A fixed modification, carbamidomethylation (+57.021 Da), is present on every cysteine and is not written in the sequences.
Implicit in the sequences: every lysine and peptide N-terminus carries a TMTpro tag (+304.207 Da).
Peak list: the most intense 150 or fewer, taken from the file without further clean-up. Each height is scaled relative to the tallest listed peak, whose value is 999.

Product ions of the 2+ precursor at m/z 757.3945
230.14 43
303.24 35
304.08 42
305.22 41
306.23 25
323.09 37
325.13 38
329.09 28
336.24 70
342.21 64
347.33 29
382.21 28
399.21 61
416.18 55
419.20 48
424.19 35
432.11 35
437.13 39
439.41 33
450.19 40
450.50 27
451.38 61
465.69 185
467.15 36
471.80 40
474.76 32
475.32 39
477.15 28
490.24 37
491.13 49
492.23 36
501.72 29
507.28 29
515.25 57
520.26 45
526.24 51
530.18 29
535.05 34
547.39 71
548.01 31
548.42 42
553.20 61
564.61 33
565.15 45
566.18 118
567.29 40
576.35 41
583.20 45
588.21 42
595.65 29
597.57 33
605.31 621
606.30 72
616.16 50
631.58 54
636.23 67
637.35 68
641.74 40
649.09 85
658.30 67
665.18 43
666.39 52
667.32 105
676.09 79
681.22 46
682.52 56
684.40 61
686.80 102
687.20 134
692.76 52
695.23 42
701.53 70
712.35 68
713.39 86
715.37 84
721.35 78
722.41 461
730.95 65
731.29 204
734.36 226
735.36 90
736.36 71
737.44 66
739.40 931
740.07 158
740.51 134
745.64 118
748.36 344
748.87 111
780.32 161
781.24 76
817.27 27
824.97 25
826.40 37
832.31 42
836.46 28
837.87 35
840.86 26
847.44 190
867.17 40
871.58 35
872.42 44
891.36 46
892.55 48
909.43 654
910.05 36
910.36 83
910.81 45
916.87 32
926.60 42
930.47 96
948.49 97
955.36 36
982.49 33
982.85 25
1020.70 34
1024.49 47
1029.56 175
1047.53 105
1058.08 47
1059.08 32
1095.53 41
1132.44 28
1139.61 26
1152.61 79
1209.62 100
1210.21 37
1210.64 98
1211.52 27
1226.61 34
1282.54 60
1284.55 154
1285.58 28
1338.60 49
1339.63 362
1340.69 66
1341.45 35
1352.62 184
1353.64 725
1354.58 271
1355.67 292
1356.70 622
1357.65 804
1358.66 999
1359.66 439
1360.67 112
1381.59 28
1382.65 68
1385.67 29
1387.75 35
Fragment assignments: 304.08 (y2+), 419.20 (b2+), 450.19 (y3-NH3+), 467.15 (y3+), 490.24 (b3+), 566.18 (y4+), 567.29 (y4+ isotope), 605.31 (b4+), 606.30 (b4+ isotope), 667.32 (y5+), 734.36 (b5+), 735.36 (b5+ isotope), 748.36 (parent-H2O++), 780.32 (y6+), 781.24 (y6+ isotope), 847.44 (b6+), 909.43 (y7+), 930.47 (b7-H2O+), 948.49 (b7+), 1024.49 (y8+), 1029.56 (b8-H2O+), 1047.53 (b8+), 1095.53 (y9+), 1152.61 (y10+), 1210.64 (b9+), 1211.52 (b9+ isotope), 1339.63 (b10+), 1340.69 (b10+ isotope)
Best hit: GGADEITVYER
Assignment confidence: 99%
Other candidates: none
PTMs: only the fixed ones; Elemental formula: C59[13C]7H105N15[15N]2O23; Error: -0.0 ppm; From protein: Salicylate hydroxylase (KY5_6593c, A0A291QIS9); Taxon: Streptomyces formicae; Order not fixed by the main ion series: none

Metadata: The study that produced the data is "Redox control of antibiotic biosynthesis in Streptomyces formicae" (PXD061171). Source species: Streptomyces formicae. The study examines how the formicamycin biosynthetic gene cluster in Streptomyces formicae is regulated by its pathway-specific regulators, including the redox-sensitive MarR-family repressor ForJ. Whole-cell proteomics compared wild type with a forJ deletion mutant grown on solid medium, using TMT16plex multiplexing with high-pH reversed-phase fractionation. Sample details: material: whole-cell biomass; medium: SFM agar; time: 5 days growth. Digestion of the proteins employed trypsin. Setup: Orbitrap Eclipse, CID. Fragment tolerance: 0.5 m/z.